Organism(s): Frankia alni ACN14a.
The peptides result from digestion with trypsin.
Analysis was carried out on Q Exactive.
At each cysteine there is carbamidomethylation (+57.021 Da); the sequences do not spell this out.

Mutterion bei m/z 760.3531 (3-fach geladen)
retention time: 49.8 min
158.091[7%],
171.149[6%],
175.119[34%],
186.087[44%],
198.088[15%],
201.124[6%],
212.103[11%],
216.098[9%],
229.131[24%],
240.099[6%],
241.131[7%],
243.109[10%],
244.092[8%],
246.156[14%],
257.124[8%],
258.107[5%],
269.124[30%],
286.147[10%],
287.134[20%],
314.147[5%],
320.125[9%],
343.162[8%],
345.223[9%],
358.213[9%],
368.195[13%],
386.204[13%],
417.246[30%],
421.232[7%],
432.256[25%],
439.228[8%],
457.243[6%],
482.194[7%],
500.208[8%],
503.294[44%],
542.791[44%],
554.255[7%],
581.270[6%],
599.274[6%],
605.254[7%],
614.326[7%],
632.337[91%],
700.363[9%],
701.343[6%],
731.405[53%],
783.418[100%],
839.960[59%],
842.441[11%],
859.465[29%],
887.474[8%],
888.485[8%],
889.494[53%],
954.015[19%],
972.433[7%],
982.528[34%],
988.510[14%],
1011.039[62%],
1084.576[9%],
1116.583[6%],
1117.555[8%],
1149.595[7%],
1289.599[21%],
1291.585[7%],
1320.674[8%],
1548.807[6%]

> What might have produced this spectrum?
GGTAVADFGDVGDEEQVEASVAR 0.99

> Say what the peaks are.
158.091 y1-17, 175.119 y1, 198.088 b3-18, 216.098 b3, 229.131 y2-17, 240.099 internal EQ-18, 246.156 y2, 258.107 internal EQ, 269.124 b4-18, 287.134 b4, 320.125 internal DFG, 345.223 y3, 368.195 b5-18, 386.204 b5, 421.232 y8-18^2, 432.256 y4, 439.228 b6-18, 457.243 b6, 503.294 y5, 554.255 b7-18, 614.326 y6-18, 632.337 y6, 731.405 y7, 842.441 y8-17, 859.465 y8, 988.510 y9, 1117.555 y10, 1289.599 y12
Likely also present: AGGAGGEVLPVVADVREPADLER/3 at m/z 759.73, with 186.087 b3, 257.124 b4, 314.147 b5, 417.246 y3, 500.208 b7, 599.274 b8, 700.363 y6, 1084.576 y9